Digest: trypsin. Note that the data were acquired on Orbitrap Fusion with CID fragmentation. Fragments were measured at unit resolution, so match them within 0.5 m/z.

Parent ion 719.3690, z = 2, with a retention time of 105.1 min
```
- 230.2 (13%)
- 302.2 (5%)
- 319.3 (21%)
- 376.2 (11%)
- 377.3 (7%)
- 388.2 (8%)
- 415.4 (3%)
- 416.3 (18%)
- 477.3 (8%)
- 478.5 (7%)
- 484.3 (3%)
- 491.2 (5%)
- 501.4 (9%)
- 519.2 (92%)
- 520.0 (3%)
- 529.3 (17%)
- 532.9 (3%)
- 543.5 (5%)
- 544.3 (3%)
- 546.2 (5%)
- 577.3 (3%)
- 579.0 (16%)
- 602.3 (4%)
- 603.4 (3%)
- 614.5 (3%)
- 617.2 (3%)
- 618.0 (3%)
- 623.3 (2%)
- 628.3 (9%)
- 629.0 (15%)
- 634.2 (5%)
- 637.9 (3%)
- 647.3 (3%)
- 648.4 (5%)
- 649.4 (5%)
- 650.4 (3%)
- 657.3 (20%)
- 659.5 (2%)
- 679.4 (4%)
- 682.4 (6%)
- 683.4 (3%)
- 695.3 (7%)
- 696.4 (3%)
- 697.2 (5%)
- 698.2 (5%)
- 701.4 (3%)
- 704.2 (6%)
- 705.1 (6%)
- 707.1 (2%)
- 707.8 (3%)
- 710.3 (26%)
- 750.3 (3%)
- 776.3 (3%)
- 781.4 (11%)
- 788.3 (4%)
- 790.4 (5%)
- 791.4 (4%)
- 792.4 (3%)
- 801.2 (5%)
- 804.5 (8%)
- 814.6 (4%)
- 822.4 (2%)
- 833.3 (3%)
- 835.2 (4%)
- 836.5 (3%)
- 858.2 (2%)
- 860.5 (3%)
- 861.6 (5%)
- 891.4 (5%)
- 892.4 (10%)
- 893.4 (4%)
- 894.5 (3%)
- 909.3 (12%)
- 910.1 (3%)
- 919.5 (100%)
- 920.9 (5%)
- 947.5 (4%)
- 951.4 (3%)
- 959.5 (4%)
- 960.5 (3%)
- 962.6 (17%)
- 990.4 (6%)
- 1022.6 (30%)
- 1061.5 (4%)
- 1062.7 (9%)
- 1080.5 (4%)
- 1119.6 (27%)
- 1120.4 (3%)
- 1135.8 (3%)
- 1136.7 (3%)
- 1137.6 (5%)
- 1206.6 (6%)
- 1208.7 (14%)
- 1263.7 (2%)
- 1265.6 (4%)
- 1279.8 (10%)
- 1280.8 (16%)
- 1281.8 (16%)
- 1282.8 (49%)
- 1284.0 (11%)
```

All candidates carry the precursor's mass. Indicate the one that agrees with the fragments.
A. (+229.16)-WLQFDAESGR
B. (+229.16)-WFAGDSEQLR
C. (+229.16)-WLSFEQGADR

A, i.e. (+229.16)-WLQFDAESGR. Series b and y, matched ions: 15 for A, 6 for B and 8 for C.

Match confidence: 99%
Marked peaks: 302.2 is y3-NH3; 319.3 is y3; 388.2 is a1; 416.3 is b1; 501.4 is a2; 519.2 is y5; 529.3 is b2; 617.2 is y6-NH3; 657.3 is b3; 710.3 is p-H2O++; 781.4 is y7; 804.5 is b4; 891.4 is y8-H2O; 892.4 is y8-NH3; 893.4 is y8-NH3 isotope; 909.3 is y8; 910.1 is y8 isotope; 919.5 is b5; 990.4 is b6; 1022.6 is y9; 1119.6 is b7; 1206.6 is b8; 1263.7 is b9